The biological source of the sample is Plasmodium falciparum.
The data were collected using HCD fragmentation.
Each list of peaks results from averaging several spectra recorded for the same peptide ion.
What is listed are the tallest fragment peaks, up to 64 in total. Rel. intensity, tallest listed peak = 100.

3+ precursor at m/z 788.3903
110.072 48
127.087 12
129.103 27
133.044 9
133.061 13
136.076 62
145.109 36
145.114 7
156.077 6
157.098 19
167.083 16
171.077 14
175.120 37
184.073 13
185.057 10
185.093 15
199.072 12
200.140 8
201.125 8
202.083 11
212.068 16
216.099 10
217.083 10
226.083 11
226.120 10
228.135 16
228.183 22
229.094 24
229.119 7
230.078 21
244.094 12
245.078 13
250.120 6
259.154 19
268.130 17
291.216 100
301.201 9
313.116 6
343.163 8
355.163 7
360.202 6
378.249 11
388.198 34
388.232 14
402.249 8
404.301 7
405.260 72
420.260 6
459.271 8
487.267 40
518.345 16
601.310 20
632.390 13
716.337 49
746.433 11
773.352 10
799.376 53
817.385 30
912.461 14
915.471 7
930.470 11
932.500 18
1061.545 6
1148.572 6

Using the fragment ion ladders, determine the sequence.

The uncharged mass of the precursor at m/z 788.3903 (3+) is 2362.149 Da.

y fragments, read from the C-terminus, starting with one water and one proton (19.018):
y1 291.216: +272.198 = K(+144.10)
y2 405.260: +114.044 = N
y3 518.345: +113.085 = L/I
y4 632.390: +114.045 = N
y5 746.433: +114.043 = N
y? 932.500: +186.067 = possibly W, or A + D, or E + G
y? 1061.545: +129.045 = E
y? 1148.572: +87.027 = S
MH+ minus the last y ion: 1214.58 = a stretch that the mass alone does not identify

b series, reading in from the N-terminus, initial value a proton (1.007):
b1 259.154: +258.147 = N with the terminal +144.10
b2 388.198: +129.044 = E
b3 487.267: +99.069 = V
b4 601.310: +114.043 = N
b5 716.337: +115.027 = D
b6 817.385: +101.048 = T
b7 930.470: +113.085 = L/I

b 930.470 plus y 1148.572 differs from the neutral mass plus two protons by 285.12 = a stretch that the mass alone does not identify

So far the sequence reads (itraq4)-NEVNDTL{285.12}SE{186.067}NNLNK(itraq4), with masses in place of the unread parts. L = Leu or Ile.

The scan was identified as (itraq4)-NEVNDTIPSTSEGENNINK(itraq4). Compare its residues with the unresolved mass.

The gap of 285.12 is PST, calculated 285.132.
The gap of 186.067 is GE, calculated 186.064.
Peptide mass: 2362.149 Da (calculated).

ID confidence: 99%
Marked peaks: tag ion 145.11, int. PS-CO 157.10, int. PS-H2O 167.08, int. PS 185.09, int. DT-H2O 199.07, int. NI-CO 200.14, int. EV-CO 201.13, int. ND-CO 202.08, int. EN-CO 216.10, int. DT 217.08, int. EN-H2O 226.08, int. NI 228.14, int. NN 229.09, int. EV 229.12, int. ND 230.08, int. EN 244.09, b1 259.15, y1 291.22, int. EVN 343.16, a2 360.20, b2 388.20, y2-NH3 388.23, y2 405.26, a3 459.27, b3 487.27, y3 518.35, b4 601.31, y4 632.39, b5 716.34, y5 746.43, b6-H2O 799.38, b6 817.39, b7-H2O 912.46, y7-NH3 915.47, b7 930.47, y7 932.50, y8 1061.55, y9 1148.57